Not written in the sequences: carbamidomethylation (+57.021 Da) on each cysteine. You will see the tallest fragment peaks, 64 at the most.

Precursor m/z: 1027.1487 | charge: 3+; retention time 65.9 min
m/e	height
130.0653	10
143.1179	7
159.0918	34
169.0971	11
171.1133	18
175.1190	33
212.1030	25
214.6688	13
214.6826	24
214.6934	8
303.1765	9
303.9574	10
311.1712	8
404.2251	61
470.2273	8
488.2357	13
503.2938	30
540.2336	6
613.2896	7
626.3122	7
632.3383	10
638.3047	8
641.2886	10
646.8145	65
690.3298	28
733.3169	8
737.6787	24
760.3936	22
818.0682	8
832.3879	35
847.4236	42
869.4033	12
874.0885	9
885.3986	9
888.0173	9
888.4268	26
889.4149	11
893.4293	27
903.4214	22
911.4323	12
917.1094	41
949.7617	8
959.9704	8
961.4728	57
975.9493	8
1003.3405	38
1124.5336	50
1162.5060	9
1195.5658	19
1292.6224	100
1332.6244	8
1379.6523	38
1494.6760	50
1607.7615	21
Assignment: AVSTEMNVAGDSPNVLDSPAYNSQEVTQR - very high, 99%
Chemical formula: C127H203N37O50S | Explained intensity: 68% | Taxon: Mus musculus | Precursor neutral mass: 3078.424 Da | Residues the ladder does not order: A1-V2, S3-E5, M6-N7, G10-S12, P13-V15
Peak labels: 143.1179 a2, 169.0971 internal PA, 171.1133 b2, 175.1190 y1, 212.1030 internal PN, 303.1765 y2, 311.1712 internal PNV, 404.2251 y3, 470.2273 b5-H2O, 488.2357 b5, 503.2938 y4, 626.3122 internal PNVLDS, 632.3383 y5, 638.3047 y11-NH3++, 646.8145 y11++, 690.3298 y12++, 733.3169 b7, 760.3936 y6, 832.3879 b8, 847.4236 y7, 903.4214 b9, 961.4728 y8, 1124.5336 y9, 1162.5060 b12, 1195.5658 y10, 1292.6224 y11, 1379.6523 y12, 1494.6760 y13, 1607.7615 y14

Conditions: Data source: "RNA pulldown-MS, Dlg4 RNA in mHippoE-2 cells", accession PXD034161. Biological source: Mus musculus. Experimental condition: strain: mHippoE-2; material: hippocampal cell line lysate; extract: RNA pulldown, streptavidin-agarose, biotin elution. Digestion enzyme: trypsin. Measurements were performed with Q Exactive HF as the instrument.